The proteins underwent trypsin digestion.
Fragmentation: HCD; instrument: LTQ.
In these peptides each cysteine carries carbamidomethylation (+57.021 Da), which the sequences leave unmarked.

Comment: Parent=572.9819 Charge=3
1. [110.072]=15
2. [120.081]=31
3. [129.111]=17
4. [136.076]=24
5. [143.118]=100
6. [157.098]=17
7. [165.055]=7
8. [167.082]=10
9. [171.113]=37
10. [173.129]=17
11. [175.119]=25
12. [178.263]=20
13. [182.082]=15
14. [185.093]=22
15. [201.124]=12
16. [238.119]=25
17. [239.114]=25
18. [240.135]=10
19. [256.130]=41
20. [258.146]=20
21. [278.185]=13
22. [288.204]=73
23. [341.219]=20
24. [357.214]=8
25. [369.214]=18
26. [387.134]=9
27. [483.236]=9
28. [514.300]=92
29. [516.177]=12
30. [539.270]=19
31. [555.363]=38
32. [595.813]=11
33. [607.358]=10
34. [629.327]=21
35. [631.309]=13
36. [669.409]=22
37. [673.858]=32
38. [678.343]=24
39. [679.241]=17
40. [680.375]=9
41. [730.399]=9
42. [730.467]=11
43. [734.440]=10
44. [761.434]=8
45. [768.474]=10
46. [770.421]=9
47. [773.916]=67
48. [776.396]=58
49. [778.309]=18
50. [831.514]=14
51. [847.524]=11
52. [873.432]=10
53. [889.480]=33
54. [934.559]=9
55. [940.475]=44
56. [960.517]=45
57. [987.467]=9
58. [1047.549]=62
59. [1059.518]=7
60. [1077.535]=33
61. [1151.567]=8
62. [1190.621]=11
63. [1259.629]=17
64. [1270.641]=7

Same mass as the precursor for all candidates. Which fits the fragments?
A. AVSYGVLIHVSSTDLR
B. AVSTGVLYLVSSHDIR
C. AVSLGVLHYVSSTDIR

Candidate C. The b and y ion matches total 7 for A, 6 for B and 13 for C.

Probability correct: 99%
Annotated peaks: 110.072 -> immonium H; 136.076 -> immonium Y; 143.118 -> a2; 171.113 -> b2; 175.119 -> y1; 240.135 -> b3-H2O; 258.146 -> b3; 288.204 -> y2; 357.214 -> internal-VSLG; 539.270 -> y9 2+; 595.813 -> y10 2+; 673.858 -> y12 2+; 678.343 -> y6; 730.399 -> y13 2+; 773.916 -> y14 2+; 940.475 -> y8; 1059.518 -> y9-H2O; 1077.535 -> y9; 1190.621 -> y10